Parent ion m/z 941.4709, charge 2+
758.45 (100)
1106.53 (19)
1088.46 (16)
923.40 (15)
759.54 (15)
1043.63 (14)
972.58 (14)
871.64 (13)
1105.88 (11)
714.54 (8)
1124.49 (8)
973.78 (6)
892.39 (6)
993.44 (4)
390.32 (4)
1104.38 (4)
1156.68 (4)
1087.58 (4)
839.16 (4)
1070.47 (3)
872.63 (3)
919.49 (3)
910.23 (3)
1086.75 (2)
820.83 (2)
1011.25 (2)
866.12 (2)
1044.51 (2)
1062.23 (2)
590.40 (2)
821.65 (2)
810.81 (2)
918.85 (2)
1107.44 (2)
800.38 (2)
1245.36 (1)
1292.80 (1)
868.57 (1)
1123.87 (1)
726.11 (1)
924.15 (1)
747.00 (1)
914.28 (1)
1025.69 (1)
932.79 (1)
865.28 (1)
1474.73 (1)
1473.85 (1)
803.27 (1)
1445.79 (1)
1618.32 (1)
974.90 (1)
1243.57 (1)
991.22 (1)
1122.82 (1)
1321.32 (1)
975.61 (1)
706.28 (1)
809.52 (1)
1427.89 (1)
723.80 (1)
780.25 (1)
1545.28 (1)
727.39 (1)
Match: TYDGW(+15.99)SLATIPASIASGR (90%)
Modified residues: oxidation on W5; Elemental formula: C83H128N22O28; Mass error: +0.2 ppm; Explained intensity: 66%; Bonds covered: 7 of 17; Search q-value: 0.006; Precursor neutral mass: 1880.927 Da; Order not fixed by the main ion series: T1-S6, P11-A12, S13-I14, A15-R18
Fragment matches:
- y(4), 390.32
- y(6), 590.40
- y(14)-18^2, 714.54
- y(8), 758.45
- y(8) iso1, 759.54
- b(7), 839.16
- y(9), 871.64
- y(9) iso1, 872.63
- b(8)-18, 892.39
- b(8), 910.23
- y(10), 972.58
- b(9)-18, 993.44
- b(9), 1011.25
- y(11), 1043.63
- y(11) iso1, 1044.51
- b(10)-18, 1106.53
- b(10)-18 iso1, 1107.44
- b(10), 1124.49
- y(12), 1156.68

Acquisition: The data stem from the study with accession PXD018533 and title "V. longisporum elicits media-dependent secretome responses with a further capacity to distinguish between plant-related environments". This sample is of Verticillium longisporum origin. The sample: strain: Vl43; material: culture supernatant (exoproteome); medium: simulated xylem medium; time: 4 days in test medium after 4 days pre-culture. Peptides were generated by digestion with trypsin. Note that the data were acquired on LTQ Orbitrap Velos with CID fragmentation. Expect fragment mass errors of up to 0.5 m/z.